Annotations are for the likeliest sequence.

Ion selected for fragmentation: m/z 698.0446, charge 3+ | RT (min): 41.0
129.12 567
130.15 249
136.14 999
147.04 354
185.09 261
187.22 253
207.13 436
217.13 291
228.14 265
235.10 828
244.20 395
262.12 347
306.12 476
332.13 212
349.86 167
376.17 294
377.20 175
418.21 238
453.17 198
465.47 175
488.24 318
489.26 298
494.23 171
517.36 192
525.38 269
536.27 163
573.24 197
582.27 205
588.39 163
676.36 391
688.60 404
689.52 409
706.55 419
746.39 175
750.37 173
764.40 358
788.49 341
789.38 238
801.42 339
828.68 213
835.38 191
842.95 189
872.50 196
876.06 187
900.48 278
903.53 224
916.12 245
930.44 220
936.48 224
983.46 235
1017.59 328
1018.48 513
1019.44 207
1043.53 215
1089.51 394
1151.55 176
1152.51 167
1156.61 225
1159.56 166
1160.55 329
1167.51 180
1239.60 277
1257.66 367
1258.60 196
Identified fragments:
mz,ion
262.12,y2 +SR
488.24,y4 +PE
349.86,y6(2+) +PL
835.38,y7 +H
418.21,y7(2+)
936.48,y8 +T
525.38,y9(2+) +L
582.27,y10(2+) +L
494.23,b4
930.44,b8
1043.53,b9 +L
1156.61,b10 +L
1257.66,b11 +T
746.39,b13(2+) +HP
916.12,b16(2+) +LPE
136.14,imm Y
1258.60,b11 M+1
Peptide: YSSRPPEILLTHPLPESR (confident)
Mass error: +0.3 ppm | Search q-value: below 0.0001 | Neutral mass: 2091.112 Da | Residues the ladder does not order: Y1-R4, P5-I8, P15-E16, S17-R18

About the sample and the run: Protein digestion was performed with trypsin. Instrument: Orbitrap Fusion; fragmentation: HCD. Fragment masses are of low resolution, good to about 0.5 m/z.